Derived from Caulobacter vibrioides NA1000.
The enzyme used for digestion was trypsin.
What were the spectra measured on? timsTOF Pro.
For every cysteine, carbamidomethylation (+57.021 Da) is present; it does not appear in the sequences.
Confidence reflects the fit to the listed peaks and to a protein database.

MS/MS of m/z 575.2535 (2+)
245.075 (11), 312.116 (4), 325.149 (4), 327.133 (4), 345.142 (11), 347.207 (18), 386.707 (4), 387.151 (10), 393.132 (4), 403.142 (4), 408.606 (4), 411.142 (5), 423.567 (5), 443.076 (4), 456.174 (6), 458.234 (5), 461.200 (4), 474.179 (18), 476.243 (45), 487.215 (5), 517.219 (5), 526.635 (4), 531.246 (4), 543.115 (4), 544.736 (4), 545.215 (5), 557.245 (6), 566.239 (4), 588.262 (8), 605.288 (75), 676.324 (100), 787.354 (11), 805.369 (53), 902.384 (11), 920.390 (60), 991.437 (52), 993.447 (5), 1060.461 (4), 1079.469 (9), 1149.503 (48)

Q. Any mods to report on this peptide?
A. The answer is no.

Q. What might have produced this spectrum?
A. ASADEAEETAR
How sure: very strong

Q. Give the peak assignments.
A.
245.08  internal-DE
327.13  b4-H2O
345.14  b4
347.21  y3
387.15  internal-ADEA
456.17  b5-H2O
458.23  y4-H2O
474.18  b5
476.24  y4
487.22  y9-H2O++
545.22  b6
566.24  prec-H2O++
588.26  y5-NH3
605.29  y5
676.32  y6
787.35  y7-H2O
805.37  y7
902.38  y8-H2O
920.39  y8
991.44  y9
1060.46  y10-H2O
1149.50  prec

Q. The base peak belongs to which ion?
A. m/z 676.324 is y6: the last 6 residues (AEETAR), charge 1+.

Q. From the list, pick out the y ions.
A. y3, y4, y5, y6, y7, y8 and y9.

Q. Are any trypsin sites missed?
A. None were missed.

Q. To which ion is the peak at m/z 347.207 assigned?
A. The ion y3 gives the peak at m/z 347.207; it corresponds to the last 3 residues (TAR), charge 1+.